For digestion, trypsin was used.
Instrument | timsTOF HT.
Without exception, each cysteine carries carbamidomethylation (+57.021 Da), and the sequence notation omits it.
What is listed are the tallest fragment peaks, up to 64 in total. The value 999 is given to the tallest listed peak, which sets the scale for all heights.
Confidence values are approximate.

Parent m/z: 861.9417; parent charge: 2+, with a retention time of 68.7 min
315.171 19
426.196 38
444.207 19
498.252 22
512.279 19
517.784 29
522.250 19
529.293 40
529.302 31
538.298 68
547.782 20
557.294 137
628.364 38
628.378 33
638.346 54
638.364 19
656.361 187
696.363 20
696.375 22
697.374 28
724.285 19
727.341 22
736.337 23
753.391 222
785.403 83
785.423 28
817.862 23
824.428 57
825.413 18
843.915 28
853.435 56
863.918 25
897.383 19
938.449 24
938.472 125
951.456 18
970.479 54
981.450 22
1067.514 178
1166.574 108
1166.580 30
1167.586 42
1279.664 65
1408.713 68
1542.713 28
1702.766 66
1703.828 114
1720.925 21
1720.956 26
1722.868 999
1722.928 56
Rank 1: GSGLELVENAGGTYSLR [firm]
Bond coverage: 9 of 16
Interpreted peaks: {"538.298": "y4", "696.363": "y6", "753.391": "y7", "824.428": "y8", "938.472": "y9", "1067.514": "y10", "1166.580": "y11", "1279.664": "y12", "1408.713": "y13", "315.171": "b4", "444.207": "b5", "557.294": "b6", "656.361": "b7", "785.403": "b8", "970.479": "b10", "426.196": "b5-18", "638.346": "b7-18", "628.364": "a7", "853.435": "p-17(2+)", "1722.868": "p", "1167.586": "y11 iso1"}